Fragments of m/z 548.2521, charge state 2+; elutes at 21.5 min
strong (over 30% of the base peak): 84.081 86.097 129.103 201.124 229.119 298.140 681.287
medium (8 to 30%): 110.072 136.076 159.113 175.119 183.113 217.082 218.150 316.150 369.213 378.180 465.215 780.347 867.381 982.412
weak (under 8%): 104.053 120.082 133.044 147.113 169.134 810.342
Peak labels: L/I immonium 86.10, y6 681.29, b2 229.12, y1-H2O 129.10, a2 201.12, K-NH3 immonium 84.08, b3-H2O 298.14, y8 867.38, y4 465.22, b3 316.15, y9 982.41, y3 378.18, y2 218.15, y7 780.35, SE internal 217.08, y1 147.11, C(cam) immonium 133.04
Suggested sequence: LDSVSESC[Carbamidomethyl]AK
Est. probability: 99%
Modified residues: carbamidomethylation on C8; Molecular formula: C43H74N12O19S; Calculated monoisotopic mass: 1094.4914 Da; Mass error: -1.6 ppm; Backbone bonds with an ion: 8 of 9; Order taken from the database: S5-E6

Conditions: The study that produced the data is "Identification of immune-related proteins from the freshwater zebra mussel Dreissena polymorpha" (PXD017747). The sample derives from Dreissena polymorpha. The protease used was trypsin. Acquired on Q Exactive HF.